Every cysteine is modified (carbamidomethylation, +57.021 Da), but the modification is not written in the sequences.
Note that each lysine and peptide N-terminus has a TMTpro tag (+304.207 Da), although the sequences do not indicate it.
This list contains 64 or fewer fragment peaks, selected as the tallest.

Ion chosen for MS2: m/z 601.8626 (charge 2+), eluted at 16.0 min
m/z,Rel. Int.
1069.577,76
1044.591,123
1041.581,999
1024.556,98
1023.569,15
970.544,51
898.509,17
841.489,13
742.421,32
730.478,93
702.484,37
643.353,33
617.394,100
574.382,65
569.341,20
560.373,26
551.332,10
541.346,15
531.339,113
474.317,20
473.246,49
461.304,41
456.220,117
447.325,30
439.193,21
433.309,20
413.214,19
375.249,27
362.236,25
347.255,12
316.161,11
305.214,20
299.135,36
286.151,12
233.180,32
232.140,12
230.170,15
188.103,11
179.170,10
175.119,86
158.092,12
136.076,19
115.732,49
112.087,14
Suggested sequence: GVVGLP[+15.9949]GQR
Match probability: 75%
Could also be: something unlisted (confidence 25%)
Annotation:
- imm(R-NH3), 112.09
- y1-NH3, 158.09
- y1, 175.12
- y2-NH3, 286.15
- P[+15.9949]GQ internal, 299.14
- cleaved tag, 305.21
- b1, 362.24
- a2, 433.31
- y4-NH3, 456.22
- b2, 461.30
- y4, 473.25
- b3, 560.37
- b4, 617.39
- y6, 643.35
- a5, 702.48
- b5, 730.48
- y7, 742.42
- y8, 841.49

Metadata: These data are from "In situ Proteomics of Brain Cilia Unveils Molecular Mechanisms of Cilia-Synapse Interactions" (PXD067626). The sample is from Mus musculus. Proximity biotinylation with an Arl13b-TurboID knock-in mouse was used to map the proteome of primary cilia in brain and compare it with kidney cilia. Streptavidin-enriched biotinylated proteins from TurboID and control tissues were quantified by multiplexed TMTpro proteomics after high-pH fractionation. The enzyme used for digestion was trypsin. Acquired with HCD fragmentation.